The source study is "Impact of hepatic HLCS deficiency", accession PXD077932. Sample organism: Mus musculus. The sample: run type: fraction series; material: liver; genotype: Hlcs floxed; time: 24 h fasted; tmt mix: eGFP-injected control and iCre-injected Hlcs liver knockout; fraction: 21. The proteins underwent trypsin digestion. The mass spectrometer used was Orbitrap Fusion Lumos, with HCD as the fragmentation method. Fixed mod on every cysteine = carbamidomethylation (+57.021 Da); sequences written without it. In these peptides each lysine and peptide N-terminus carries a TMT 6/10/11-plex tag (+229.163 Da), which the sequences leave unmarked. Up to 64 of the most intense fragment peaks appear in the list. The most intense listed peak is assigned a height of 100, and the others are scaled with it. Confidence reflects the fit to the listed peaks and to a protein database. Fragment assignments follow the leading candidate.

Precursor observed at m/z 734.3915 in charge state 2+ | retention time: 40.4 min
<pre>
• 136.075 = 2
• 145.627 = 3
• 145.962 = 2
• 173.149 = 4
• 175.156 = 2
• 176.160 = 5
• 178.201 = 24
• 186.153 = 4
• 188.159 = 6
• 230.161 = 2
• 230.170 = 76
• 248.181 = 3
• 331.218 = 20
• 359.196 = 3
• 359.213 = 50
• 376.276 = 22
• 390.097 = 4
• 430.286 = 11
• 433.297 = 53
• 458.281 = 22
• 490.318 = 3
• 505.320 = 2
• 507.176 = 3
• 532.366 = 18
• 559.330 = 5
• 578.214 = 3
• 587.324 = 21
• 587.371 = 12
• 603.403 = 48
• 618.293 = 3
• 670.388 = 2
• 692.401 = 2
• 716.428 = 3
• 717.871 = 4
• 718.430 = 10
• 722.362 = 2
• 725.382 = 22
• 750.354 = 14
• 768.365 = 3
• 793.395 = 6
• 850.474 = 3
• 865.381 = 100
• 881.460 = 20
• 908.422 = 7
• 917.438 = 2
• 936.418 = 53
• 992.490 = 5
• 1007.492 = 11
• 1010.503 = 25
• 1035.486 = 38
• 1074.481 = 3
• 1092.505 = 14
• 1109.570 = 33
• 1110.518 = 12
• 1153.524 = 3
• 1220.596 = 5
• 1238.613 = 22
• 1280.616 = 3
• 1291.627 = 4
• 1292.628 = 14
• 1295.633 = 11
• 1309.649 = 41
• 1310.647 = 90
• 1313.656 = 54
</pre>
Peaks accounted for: 376.276 = y1 +K | 433.297 = y2 +G | 532.366 = y3 +V | 603.403 = y4 +A | 718.430 = y5 +D | 881.460 = y6 +M[Dioxidation] | 1010.503 = y7 +E | 1109.570 = y8 +V | 359.213 = b1 +E | 458.281 = b2 +V | 587.324 = b3 +E | 750.354 = b4 +M[Dioxidation] | 865.381 = b5 +D | 936.418 = b6 +A | 1035.486 = b7 +V | 1092.505 = b8 +G | 992.490 = y7-H2O | 331.218 = a1 | 430.286 = a2 | 559.330 = a3 | 722.362 = a4 | 908.422 = a6 | 1007.492 = a7 | 725.382 = precursor-H2O²⁺ | 507.176 = internal VEM[Dioxidation]D | 230.170 = intact tag
Top candidate: EVEM[Dioxidation]DAVGK, very likely
Modifications: dioxidation on M4 | Calculated mass: 1466.7692 Da | Error: -0.5 ppm | Explained intensity: 65% | Cleavages seen: 8 of 8 | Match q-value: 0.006 | Species: Mus musculus | Neutral mass: 1466.768 Da | Residues whose order the peaks leave open: none